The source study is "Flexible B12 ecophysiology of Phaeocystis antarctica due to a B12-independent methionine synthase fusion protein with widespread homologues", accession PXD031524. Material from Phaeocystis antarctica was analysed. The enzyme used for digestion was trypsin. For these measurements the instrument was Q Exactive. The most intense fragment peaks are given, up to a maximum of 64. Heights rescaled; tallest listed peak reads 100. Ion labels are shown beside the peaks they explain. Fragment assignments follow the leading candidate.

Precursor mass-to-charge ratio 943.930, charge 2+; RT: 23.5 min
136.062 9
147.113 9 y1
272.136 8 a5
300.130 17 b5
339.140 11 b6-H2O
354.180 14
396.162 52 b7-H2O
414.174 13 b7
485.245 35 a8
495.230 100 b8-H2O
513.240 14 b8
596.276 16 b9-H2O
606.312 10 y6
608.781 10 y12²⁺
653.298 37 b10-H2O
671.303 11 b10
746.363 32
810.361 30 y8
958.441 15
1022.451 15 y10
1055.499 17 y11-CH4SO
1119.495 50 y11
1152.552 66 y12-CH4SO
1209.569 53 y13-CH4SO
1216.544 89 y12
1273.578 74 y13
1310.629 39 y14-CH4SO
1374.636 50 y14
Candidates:
1. GGGGAGGVTGPPPDGM[Oxidation]TEGTAK, good, 90%
Chemical formula: C76H123N23O31S
Monoisotopic mass: 1885.8476 Da
Bond coverage: 10 of 21
Precursor neutral mass: 1885.845 Da